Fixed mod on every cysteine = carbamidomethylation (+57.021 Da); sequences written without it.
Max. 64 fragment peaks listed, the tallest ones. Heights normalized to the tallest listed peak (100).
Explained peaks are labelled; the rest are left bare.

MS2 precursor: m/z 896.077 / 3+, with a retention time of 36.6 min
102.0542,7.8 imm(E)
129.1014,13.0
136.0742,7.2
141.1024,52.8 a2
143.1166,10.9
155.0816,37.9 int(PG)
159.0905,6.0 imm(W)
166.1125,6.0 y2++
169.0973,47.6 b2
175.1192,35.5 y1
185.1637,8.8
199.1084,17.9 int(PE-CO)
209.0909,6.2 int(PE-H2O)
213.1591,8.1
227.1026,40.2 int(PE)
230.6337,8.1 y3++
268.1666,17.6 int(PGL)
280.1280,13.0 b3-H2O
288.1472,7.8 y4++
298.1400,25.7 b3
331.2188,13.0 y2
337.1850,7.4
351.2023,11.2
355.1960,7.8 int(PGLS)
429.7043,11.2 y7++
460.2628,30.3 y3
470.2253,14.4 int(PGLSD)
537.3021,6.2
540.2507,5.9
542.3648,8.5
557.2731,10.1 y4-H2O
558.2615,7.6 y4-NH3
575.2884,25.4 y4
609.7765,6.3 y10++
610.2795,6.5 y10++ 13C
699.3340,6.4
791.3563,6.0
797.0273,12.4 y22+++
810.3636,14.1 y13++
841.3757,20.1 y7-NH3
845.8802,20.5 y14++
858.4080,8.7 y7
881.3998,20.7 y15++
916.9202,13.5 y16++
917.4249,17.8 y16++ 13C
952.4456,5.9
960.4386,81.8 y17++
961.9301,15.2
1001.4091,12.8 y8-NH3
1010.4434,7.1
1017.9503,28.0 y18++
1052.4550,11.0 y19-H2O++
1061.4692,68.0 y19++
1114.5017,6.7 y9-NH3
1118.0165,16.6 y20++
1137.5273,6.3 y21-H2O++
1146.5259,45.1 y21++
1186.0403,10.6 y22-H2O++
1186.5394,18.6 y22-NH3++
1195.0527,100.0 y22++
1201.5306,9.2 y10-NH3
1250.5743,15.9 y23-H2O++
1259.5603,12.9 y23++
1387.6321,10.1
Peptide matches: {"APEPGLSDSAAASQWSLCPADDERR": "99%"}
PTMs: only the fixed ones
Formula: C111H172N34O42S
Calculated monoisotopic mass: 2685.2089 Da
Backbone bonds with an ion: 17 of 24

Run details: Precursor fragmentation: HCD. No biological sample was used; the peptides were synthesised.